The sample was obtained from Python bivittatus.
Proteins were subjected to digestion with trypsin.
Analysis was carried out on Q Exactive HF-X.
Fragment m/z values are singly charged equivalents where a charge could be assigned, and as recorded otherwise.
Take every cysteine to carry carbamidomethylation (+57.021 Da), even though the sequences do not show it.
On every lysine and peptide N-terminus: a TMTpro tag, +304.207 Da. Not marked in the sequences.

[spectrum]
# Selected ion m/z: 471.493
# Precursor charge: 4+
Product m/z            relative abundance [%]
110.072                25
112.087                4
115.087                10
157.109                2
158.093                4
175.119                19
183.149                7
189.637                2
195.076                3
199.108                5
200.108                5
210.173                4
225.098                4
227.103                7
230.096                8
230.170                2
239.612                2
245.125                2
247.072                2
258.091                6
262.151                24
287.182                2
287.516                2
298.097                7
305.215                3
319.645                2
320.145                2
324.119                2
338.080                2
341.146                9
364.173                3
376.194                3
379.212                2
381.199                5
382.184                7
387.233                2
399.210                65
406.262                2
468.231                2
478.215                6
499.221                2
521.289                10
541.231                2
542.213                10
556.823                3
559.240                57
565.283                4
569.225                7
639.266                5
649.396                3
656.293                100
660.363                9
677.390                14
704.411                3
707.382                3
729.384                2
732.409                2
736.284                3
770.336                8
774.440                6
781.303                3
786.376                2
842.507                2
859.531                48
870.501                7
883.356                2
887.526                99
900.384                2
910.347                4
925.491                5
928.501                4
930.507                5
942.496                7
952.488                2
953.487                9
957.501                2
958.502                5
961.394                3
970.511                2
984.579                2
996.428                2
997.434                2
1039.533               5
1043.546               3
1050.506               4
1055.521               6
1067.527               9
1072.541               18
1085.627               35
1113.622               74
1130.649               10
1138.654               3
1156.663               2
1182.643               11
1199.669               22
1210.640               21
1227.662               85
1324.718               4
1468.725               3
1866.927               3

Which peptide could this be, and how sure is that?
TDRPIPENPCHSR (confidence 0.99)

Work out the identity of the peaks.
{"immonium H": 110.072, "immonium R-NH3": 112.087, "y1-H2O": 157.109, "y1-NH3": 158.093, "y1": 175.119, "int. PE-CO": 199.108, "y3²⁺": 200.108, "int. HS": 225.098, "int. PE": 227.103, "int. PC-CO": 230.096, "y2-NH3": 245.125, "int. PC": 258.091, "y2": 262.151, "int. CH": 298.097, "cleaved tag": 305.215, "y5-H2O²⁺": 319.645, "int. PEN": 341.146, "b4-NH3²⁺": 379.212, "y3-H2O": 381.199, "y3-NH3": 382.184, "y3": 399.210, "b1": 406.262, "b2": 521.289, "y4-H2O": 541.231, "y4-NH3": 542.213, "y4": 559.240, "y5-NH3": 639.266, "a3": 649.396, "y5": 656.293, "b3-NH3": 660.363, "b3": 677.390, "y6": 770.336, "b4": 774.440, "a5": 859.531, "b5-NH3": 870.501, "b5": 887.526, "b6": 984.579, "y8": 996.428, "a7": 1085.627, "b7": 1113.622, "a8": 1199.669, "b8-NH3": 1210.640, "b8": 1227.662, "b9": 1324.718}

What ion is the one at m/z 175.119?
m/z 175.119 is identified as y1, representing the last residue (R), charge 1+.

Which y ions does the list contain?
y1, y2, y3, y4, y5, y6 and y8.

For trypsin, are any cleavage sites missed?
No site was missed.

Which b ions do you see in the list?
b1, b2, b3, b4, b5, b6, b7, b8 and b9.